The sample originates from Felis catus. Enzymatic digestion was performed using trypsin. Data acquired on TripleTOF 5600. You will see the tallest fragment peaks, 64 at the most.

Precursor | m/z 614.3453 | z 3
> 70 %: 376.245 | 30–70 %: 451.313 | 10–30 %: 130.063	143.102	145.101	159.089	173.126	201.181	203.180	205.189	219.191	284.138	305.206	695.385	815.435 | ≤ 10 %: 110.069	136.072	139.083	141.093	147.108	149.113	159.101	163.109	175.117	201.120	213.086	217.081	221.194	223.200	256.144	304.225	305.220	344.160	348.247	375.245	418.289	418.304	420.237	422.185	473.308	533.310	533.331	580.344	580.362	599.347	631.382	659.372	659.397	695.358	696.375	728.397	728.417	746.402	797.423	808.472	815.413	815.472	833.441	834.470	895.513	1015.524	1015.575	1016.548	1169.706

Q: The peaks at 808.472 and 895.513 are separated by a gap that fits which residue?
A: The gap amounts to 87.041; the matching residue is serine (S) at residue mass 87.032.

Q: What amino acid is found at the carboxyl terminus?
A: Lysine (K).

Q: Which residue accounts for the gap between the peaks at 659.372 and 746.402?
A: Subtraction gives 87.030, which matches the residue mass of serine (S) (87.032).

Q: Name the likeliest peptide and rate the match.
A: (itraq8)-APWSSLSIDEK(itraq8), 99%

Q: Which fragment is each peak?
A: y1 451.313; y2 580.362; y3 695.385; y4 808.472; y5 895.513; b1 376.245; b2 473.308; b3 659.372; b4 746.402; b5 833.441; b4-H2O 728.397; b5-H2O 815.435; a1 348.247; a3 631.382; W immonium 159.089

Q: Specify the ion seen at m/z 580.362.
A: The ion y2 gives the peak at m/z 580.362; it corresponds to the last 2 residues (EK), charge 1+.